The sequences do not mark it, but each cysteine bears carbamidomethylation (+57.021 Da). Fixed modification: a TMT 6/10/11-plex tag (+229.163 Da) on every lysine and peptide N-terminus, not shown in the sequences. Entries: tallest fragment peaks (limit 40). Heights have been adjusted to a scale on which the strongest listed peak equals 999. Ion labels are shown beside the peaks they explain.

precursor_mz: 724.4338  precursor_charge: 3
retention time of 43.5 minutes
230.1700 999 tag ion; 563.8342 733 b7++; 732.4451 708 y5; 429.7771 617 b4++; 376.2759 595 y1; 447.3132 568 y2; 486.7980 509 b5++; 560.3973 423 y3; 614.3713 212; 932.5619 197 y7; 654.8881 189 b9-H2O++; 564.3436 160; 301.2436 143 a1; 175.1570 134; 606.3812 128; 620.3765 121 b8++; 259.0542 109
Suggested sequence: VKGDNPGISIGDIAK
Confidence in the match: 99%
Alternative assignments: n/a
Modifications: only the fixed ones
Formula: C88[13C]12H170N21[15N]3O28
Calculated mass: 2170.2930 Da
Share of listed intensity explained: 89%
Bonds covered: 8 of 14
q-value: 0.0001

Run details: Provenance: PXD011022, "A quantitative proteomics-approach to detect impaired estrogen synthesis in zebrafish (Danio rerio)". The sample was obtained from Danio rerio. Conditions of this sample: material: liver; time: 21 days exposure. For digestion, trypsin was used. Acquired on Q Exactive.